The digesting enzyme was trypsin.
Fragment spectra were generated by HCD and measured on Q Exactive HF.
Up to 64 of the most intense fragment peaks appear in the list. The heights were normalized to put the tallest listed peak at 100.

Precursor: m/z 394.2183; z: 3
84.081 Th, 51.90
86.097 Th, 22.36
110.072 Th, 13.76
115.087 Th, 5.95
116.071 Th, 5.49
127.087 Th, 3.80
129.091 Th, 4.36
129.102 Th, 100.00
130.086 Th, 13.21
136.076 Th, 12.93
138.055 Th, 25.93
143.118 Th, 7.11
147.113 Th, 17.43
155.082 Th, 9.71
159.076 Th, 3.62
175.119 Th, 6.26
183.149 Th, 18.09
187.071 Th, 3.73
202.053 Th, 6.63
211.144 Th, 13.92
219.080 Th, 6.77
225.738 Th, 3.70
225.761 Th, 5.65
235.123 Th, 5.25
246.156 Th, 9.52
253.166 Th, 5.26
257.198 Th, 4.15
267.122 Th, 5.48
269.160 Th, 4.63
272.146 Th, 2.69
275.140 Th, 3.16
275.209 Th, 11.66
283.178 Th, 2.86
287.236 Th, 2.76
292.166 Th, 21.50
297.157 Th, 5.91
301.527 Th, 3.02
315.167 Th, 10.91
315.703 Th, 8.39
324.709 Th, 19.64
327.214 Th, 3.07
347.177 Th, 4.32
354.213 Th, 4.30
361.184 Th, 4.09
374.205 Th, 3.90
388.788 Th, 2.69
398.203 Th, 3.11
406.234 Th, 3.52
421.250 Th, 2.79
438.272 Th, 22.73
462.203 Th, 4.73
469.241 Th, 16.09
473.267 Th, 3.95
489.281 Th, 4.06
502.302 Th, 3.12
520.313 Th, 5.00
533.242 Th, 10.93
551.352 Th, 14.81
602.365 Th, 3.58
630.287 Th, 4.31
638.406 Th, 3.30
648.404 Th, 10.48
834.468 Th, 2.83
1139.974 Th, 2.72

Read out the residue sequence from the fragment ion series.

The precursor's neutral mass is 1179.633 Da, given m/z 394.2183 and charge 3+.

y series, C-terminal residue first, counted from water plus a proton (19.018):
y1 147.113: +128.095 = K
y2 275.209: +128.096 = K
y3 438.272: +163.063 = Y
y4 551.352: +113.080 = L/I
y5 648.404: +97.052 = P
y? 834.468: +186.064 = a mass that would fit W, or A + D, or E + G
Gap between the last y ion and the whole peptide (MH+): 346.17 = a gap (residues unknown)

b series, N-terminal end first, starting from the mass of a proton (1.007):
b2 219.080: +218.073 = a mass that would fit A + M(+15.99), or M + S
b3 347.177: +128.097 = K
b? 533.242: +186.065 = a mass that would fit W, or A + D, or E + G
b? 630.287: +97.045 = P

So far the sequence reads <218.073>K<186.065>PLYKK, with masses in place of the unread parts. Read L as L or I.

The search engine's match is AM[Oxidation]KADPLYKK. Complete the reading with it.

218.073: AM[Oxidation], 218.073 by calculation
186.065: AD, 186.064 by calculation
Calculated mass 1179.632 Da; observed 1179.633 Da.

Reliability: 0.99
Identified fragments: 147.113 y1 +K | 275.209 y2 +K | 438.272 y3 +Y | 551.352 y4 +L | 648.404 y5 +P | 324.709 y5(2+) | 834.468 y7 +AD | 219.080 b2 +AM[Oxidation] | 347.177 b3 +K | 533.242 b5 +AD | 267.122 b5(2+) | 630.287 b6 +P | 129.102 y1-H2O | 130.086 y1-NH3 | 257.198 y2-H2O | 421.250 y3-NH3 | 473.267 y8-NH3(2+) | 155.082 b2-CH4SO | 283.178 b3-CH4SO | 354.213 b4-CH4SO | 469.241 b5-CH4SO | 315.167 KAD internal | 374.205 PLY internal | 462.203 M[Oxidation]KAD internal | 502.302 PLYK internal | 84.081 imm(K-NH3) | 86.097 imm(L/I) | 136.076 imm(Y)